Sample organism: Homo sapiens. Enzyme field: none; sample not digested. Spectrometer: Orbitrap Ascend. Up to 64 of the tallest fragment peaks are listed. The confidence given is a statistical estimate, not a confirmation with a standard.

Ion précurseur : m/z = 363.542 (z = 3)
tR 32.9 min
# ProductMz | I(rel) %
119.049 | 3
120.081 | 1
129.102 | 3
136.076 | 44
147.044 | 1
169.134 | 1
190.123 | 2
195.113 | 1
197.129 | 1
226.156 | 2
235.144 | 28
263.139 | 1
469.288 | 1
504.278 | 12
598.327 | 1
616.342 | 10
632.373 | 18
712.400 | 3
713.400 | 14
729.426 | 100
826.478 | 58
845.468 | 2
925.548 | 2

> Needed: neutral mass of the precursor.
Neutral mass: 1087.604 Da; formula: (m/z − 1.00728) × 3.

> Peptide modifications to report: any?
No, none to report.

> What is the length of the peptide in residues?
Residues: 9.

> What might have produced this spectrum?
YVPPKSREL
ID confidence: 99%

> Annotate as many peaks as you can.
504.278	y(4)+
632.373	y(5)+
729.426	y(6)+
826.478	y(7)+
925.548	y(8)+
263.139	b(2)+
712.400	y(6)-NH3+
235.144	a(2)+
169.134	internal VP-CO
195.113	internal PP
197.129	internal VP
226.156	internal PK
469.288	internal PKSR
598.327	internal PKSRE
136.076	Y immonium

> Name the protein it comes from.
Coronin-1A (CORO1A, P31146), residues 396 to 404.